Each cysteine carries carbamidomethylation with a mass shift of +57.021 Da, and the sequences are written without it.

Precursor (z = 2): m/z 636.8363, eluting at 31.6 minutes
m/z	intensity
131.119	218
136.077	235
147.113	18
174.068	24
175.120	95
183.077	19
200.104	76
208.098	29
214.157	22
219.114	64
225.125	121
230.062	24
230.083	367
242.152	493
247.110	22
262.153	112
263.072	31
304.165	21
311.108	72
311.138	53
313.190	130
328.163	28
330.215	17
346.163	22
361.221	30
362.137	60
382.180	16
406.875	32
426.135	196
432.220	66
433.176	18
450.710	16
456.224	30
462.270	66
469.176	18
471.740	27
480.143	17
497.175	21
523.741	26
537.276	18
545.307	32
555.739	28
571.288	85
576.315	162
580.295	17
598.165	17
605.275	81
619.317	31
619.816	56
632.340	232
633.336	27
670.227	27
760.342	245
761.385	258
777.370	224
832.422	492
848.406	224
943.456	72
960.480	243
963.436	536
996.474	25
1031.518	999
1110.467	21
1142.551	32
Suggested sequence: LQAQAESLQER, very strong
Bond coverage: 10 of 10 | Organism: Homo sapiens
Annotated peaks:
ion	m/z
y1	175.120
internal-QA	200.104
a2	214.157
b2-NH3	225.125
b2	242.152
y2	304.165
b3	313.190
internal-QAQ	328.163
y3	432.220
y8-H2O(2+)	471.740
y4	545.307
y10-H2O(2+)	571.288
y10(2+)	580.295
y5	632.340
y6	761.385
y7	832.422
y8-NH3	943.456
y8	960.480
y9	1031.518
y10-NH3	1142.551

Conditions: Sample: Homo sapiens. Peptide fragmentation: HCD.